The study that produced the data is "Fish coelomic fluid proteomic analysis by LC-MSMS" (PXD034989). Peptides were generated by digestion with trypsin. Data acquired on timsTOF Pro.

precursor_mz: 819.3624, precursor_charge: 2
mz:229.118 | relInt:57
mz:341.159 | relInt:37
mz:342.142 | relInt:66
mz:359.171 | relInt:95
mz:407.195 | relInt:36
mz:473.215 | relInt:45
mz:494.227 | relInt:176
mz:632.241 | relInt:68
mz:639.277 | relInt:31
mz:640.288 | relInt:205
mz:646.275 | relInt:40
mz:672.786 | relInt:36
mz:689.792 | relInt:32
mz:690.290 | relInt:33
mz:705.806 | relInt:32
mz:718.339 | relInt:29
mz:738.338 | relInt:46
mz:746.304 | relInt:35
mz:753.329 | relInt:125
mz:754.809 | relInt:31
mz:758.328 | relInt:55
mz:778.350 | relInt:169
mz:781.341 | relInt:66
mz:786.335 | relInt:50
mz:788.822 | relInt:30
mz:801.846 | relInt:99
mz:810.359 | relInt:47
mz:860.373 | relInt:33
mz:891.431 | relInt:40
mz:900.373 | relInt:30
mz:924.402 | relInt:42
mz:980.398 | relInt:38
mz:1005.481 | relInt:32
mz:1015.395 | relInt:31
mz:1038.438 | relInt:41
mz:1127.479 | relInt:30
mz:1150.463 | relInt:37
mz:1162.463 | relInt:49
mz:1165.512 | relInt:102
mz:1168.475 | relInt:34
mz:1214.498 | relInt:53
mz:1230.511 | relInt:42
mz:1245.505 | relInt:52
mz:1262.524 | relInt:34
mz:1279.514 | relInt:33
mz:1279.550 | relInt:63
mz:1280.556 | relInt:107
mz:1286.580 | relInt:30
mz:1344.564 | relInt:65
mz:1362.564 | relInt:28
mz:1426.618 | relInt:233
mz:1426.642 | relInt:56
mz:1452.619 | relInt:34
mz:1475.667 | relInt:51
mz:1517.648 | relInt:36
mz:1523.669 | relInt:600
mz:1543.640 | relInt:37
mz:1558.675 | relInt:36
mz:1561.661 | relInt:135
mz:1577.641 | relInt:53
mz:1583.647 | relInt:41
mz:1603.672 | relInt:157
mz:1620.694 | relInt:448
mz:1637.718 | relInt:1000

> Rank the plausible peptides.
NPFNC[Carbamidomethyl]NLHFSMEK (99%)

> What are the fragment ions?
341.16: b3-H2O+; 342.14: b3-NH3+; 359.17: b3+; 407.20: y3+; 473.22: b4+; 494.23: y4+; 640.29: y10++; 672.79: b11-H2O++; 746.30: b12++; 753.33: y12-H2O++; 778.35: y6+; 810.36: precursor-H2O++; 860.37: b7+; 891.43: y7+; 980.40: b8-NH3+; 1005.48: y8+; 1127.48: b9-NH3+; 1165.51: y9+; 1214.50: b10-NH3+; 1262.52: y10-NH3+; 1279.55: y10+; 1344.56: b11-H2O+; 1362.56: b11+; 1426.62: y11+; 1523.67: y12+; 1637.72: precursor+